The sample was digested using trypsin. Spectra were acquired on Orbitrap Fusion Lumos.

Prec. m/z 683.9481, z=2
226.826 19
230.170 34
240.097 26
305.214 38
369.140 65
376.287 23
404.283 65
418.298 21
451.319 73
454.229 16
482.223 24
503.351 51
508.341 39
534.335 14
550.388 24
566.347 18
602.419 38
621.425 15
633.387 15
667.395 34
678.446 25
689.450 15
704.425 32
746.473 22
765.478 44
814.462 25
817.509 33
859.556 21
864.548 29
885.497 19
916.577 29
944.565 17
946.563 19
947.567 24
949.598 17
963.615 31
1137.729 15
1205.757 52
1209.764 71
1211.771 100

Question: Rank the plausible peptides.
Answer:
  (tmtpro)-VVVSGIGK(tmtpro) (99%)

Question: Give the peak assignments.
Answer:
305.214 → tag ion
376.287 → a1
404.283 → b1
451.319 → y1
503.351 → b2
508.341 → y2
602.419 → b3
621.425 → y3
678.446 → y4
689.450 → b4
746.473 → b5
765.478 → y5
859.556 → b6
864.548 → y6
916.577 → b7
963.615 → y7
Another precursor seems to contribute: (tmtpro)-INTAIVK(tmtpro)/2 at m/z 683.95, with y2 550.388, b3 633.387, b4 704.425, b5 817.509, y6 949.598